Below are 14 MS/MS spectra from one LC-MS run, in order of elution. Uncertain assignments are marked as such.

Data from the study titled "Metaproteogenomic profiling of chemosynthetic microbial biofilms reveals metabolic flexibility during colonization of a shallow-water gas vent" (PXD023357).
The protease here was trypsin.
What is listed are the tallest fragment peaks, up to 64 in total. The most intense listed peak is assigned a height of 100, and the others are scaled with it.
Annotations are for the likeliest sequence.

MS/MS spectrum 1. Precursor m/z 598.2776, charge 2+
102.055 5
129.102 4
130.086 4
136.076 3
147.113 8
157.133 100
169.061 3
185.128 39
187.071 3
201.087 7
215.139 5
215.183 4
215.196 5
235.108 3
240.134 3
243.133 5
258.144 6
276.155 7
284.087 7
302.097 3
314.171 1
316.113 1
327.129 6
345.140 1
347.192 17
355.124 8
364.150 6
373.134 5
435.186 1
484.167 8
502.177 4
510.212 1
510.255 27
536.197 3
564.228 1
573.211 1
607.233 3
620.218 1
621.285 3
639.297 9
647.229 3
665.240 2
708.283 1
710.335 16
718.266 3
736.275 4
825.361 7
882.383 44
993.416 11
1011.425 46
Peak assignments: none
Ranked matches: no reliable match

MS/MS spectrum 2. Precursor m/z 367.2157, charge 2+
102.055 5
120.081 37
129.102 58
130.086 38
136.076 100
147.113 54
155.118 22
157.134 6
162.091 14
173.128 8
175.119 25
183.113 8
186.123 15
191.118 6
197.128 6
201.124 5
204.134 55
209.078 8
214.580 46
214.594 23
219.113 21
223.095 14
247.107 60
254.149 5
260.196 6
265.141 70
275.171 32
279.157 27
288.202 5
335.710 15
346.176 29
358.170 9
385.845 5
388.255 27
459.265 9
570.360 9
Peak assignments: 147.113 -> y1, 204.134 -> y2, 275.171 -> y3, 388.255 -> y4, 247.107 -> b2, 346.176 -> b3, 129.102 -> y1-18, 130.086 -> y1-17, 186.123 -> y2-18, 162.091 -> a1, 219.113 -> a2, 136.076 -> immonium Y
Ranked matches:
  (+26.02)-YGVIAGK | moderate

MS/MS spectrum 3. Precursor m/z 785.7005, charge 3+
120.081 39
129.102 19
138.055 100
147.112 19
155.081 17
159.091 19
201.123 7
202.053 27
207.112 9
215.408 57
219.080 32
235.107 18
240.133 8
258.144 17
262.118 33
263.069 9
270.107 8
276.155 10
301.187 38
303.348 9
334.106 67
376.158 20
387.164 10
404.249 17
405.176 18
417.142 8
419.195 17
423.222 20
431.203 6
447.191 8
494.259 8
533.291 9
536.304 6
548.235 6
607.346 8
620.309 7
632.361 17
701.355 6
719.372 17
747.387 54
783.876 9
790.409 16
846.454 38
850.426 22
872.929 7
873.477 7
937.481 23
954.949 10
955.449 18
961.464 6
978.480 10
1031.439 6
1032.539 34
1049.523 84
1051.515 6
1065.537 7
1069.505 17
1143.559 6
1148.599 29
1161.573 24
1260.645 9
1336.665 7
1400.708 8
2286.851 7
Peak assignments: 147.112 -> y1, 276.155 -> y2, 404.249 -> y3, 533.291 -> y4, 632.361 -> y5, 747.387 -> y6, 846.454 -> y7, 1032.539 -> y8, 1161.573 -> y9, 1260.645 -> y10, 219.080 -> b2, 129.102 -> y1-18, 258.144 -> y2-18, 1143.559 -> y9-18, 155.081 -> b2-64, 159.091 -> immonium W
Ranked matches:
  AM(+15.99)ELTN(+0.98)QTGMVEWVDVEKEK isolated at M+1 | moderate
  AM(+15.99)ELTNQ(+0.98)TGMVEWVDVEKEK isolated at M+1 | very weak

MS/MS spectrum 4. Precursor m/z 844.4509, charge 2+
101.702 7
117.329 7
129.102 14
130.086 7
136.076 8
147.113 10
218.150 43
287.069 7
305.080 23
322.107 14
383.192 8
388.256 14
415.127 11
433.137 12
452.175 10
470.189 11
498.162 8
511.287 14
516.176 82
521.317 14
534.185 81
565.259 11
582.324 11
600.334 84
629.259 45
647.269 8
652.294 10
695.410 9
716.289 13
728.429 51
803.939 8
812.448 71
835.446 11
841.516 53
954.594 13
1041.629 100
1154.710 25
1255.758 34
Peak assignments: 147.113 -> y1, 218.150 -> y2, 388.256 -> y4, 600.334 -> y6, 728.429 -> y7, 841.516 -> y8, 954.594 -> y9, 1041.629 -> y10, 521.317 -> y10(2+), 1154.710 -> y11, 1255.758 -> y12, 305.080 -> b2, 433.137 -> b3, 534.185 -> b4, 647.269 -> b5, 129.102 -> y1-18, 130.086 -> y1-17, 582.324 -> y6-18, 287.069 -> b2-18, 415.127 -> b3-18, 470.189 -> b4-64, 516.176 -> b4-18, 629.259 -> b5-18, 716.289 -> b6-18, 812.448 -> parent-64(2+), 835.446 -> parent-18(2+), 383.192 -> PDAV internal
Ranked matches:
  (+27.99)-M(+15.99)EQTLSIIKPDAVAK | strong

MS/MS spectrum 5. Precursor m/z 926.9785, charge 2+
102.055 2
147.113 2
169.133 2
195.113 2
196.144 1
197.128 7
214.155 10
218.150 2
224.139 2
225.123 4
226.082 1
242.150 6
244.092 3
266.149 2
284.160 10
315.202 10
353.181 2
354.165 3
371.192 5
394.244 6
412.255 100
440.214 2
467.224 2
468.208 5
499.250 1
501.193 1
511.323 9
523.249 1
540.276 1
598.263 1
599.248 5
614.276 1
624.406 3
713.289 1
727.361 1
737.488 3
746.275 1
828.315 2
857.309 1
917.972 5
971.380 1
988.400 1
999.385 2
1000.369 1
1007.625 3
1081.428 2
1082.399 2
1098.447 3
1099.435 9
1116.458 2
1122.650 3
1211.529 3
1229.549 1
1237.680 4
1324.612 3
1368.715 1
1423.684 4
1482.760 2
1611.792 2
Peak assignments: none
Ranked matches: no confident match

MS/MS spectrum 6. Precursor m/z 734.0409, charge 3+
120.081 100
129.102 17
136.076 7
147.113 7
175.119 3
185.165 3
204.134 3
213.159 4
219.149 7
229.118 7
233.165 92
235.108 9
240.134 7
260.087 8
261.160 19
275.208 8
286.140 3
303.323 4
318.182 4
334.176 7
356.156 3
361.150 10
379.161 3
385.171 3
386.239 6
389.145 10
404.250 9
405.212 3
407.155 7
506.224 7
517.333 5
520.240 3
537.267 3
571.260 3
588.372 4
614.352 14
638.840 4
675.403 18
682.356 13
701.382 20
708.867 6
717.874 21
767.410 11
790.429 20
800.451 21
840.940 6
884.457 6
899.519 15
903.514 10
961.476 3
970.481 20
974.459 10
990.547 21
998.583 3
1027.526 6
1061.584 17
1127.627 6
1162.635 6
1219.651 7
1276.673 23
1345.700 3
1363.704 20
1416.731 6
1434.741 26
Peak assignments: 147.113 -> y1, 275.208 -> y2, 404.250 -> y3, 517.333 -> y4, 588.372 -> y5, 675.403 -> y6, 790.429 -> y7, 903.514 -> y8, 990.547 -> y9, 1061.584 -> y10, 1162.635 -> y11, 1219.651 -> y12, 1276.673 -> y13, 638.840 -> y13(2+), 1363.704 -> y14, 682.356 -> y14(2+), 1434.741 -> y15, 717.874 -> y15(2+), 767.410 -> y16(2+), 840.940 -> y17(2+), 884.457 -> y18(2+), 970.481 -> y20(2+), 261.160 -> b2, 318.182 -> b3, 520.240 -> b5, 129.102 -> y1-18, 386.239 -> y3-18, 1345.700 -> y14-18, 1416.731 -> y15-18, 708.867 -> y15-18(2+), 961.476 -> y20-18(2+), 233.165 -> a2, 229.118 -> LD internal, 235.108 -> SF internal, 260.087 -> GN(+0.98)S internal, 286.140 -> LGN(+0.98) internal, 334.176 -> SFV internal, 405.212 -> SFVA internal, 407.155 -> GN(+0.98)SF internal, 120.081 -> immonium F
Ranked matches:
  FLGN(+0.98)SFVASGGTASLDSAIEKK | very strong

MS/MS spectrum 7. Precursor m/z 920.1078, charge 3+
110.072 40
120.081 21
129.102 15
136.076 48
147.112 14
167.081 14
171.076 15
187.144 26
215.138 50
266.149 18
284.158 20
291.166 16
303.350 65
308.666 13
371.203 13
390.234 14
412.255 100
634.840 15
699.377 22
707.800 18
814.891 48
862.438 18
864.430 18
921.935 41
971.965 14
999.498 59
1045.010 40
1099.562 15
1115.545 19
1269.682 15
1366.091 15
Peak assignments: 147.112 -> y1, 371.203 -> y3, 699.377 -> y6, 862.438 -> y7, 999.498 -> y8, 634.840 -> y11(2+), 814.891 -> y15(2+), 864.430 -> y16(2+), 921.935 -> y17(2+), 1045.010 -> y19(2+), 215.138 -> b2, 129.102 -> y1-18, 284.158 -> b3-18, 187.144 -> a2, 110.072 -> immonium H, 120.081 -> immonium F, 136.076 -> immonium Y
Ranked matches:
  ITSYGM(+15.99)FVDVGGMDGLVHYSQISHK isolated at M+1 | strong

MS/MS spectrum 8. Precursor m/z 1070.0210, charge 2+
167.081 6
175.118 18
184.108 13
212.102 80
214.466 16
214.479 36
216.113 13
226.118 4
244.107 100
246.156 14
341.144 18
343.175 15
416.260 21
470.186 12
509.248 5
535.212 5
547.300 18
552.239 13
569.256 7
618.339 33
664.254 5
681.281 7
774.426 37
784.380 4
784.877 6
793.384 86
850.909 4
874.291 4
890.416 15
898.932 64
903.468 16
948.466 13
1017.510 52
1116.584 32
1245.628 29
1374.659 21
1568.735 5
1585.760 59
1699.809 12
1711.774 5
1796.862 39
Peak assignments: none
Ranked matches: no peptide assigned

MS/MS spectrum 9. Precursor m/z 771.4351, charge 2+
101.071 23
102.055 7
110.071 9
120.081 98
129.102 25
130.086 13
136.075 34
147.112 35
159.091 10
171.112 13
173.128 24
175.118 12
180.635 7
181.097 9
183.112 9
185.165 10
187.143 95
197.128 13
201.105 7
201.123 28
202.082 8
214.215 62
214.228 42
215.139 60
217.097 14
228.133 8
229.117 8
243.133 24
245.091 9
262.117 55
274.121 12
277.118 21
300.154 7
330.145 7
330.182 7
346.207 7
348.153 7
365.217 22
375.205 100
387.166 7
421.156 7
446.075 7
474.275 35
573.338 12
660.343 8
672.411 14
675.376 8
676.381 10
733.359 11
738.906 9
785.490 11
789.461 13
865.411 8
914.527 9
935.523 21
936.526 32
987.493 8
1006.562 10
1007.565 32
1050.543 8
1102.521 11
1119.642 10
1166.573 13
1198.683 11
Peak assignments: 147.112 -> y1, 375.205 -> y3, 474.275 -> y4, 573.338 -> y5, 672.411 -> y6, 785.490 -> y7, 1198.683 -> y11, 215.139 -> b2, 129.102 -> y1-18, 130.086 -> y1-17, 197.128 -> b2-18, 187.143 -> a2, 101.071 -> immonium Q, 102.055 -> immonium E
Ranked matches:
  TLEN(+0.98)GLQIVVVPMK | moderate
  TLENGLQ(+0.98)IVVVPMK | very weak

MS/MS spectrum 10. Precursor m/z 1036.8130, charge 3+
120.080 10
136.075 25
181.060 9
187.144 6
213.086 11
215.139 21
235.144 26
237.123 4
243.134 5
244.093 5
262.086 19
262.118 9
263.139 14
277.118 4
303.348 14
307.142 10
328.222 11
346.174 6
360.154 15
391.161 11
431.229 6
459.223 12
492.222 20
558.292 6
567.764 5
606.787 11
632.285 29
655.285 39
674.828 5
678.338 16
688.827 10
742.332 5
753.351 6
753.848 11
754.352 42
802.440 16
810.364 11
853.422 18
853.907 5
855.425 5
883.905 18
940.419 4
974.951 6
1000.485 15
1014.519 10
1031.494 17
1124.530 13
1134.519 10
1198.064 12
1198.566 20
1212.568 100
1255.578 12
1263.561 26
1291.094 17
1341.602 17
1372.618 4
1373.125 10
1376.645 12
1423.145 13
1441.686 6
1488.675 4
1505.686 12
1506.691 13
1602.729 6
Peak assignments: none
Ranked matches: no confident match

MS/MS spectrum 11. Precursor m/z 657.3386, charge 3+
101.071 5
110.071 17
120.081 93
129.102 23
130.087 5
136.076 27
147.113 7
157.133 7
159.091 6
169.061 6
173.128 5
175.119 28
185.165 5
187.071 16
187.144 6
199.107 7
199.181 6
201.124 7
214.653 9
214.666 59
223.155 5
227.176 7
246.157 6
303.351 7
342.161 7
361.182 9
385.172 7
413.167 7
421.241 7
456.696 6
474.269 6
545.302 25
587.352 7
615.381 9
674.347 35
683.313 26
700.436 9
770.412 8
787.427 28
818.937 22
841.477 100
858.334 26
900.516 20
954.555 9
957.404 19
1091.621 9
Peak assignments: none
Ranked matches: no confident match

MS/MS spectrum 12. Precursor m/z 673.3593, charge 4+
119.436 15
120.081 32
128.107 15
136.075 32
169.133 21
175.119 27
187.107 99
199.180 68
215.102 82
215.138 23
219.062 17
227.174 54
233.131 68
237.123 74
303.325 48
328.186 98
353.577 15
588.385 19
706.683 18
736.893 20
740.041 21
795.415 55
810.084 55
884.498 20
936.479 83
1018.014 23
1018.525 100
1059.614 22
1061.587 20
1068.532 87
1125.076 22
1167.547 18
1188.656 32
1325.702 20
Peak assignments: 175.119 -> y1, 936.479 -> y17(2+), 1018.014 -> y18(2+), 1068.532 -> y19(2+), 1125.076 -> y20(2+), 215.102 -> b2, 328.186 -> b3, 187.107 -> a2, 120.081 -> immonium F, 136.075 -> immonium Y, 1018.525 -> y18(2+) isotope
Ranked matches:
  DVILITYGDQIFHEGETALATLNR isolated at M+1 | strong

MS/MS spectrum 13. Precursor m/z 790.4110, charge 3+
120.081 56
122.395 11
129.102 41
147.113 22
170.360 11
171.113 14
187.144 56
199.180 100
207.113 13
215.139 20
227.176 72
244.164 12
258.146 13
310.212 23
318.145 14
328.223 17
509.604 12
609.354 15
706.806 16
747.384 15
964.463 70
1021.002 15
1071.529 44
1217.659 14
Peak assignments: 147.113 -> y1, 1217.659 -> y10, 747.384 -> y12(2+), 964.463 -> y16(2+), 1021.002 -> y17(2+), 1071.529 -> y18(2+), 227.176 -> b2, 328.223 -> b3, 129.102 -> y1-18, 258.146 -> y2-18, 310.212 -> b3-18, 199.180 -> a2, 171.113 -> IG internal, 187.144 -> LT-28 internal, 215.139 -> LT internal, 120.081 -> immonium F
Ranked matches:
  ILTIGFDDEFTKELEVELEK isolated at M+1 | strong

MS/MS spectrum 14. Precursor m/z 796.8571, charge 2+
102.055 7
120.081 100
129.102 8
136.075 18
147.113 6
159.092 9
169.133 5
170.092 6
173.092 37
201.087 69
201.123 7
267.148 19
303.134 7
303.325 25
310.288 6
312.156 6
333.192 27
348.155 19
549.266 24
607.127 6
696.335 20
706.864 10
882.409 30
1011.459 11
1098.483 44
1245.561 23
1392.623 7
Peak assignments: none
Ranked matches: no confident match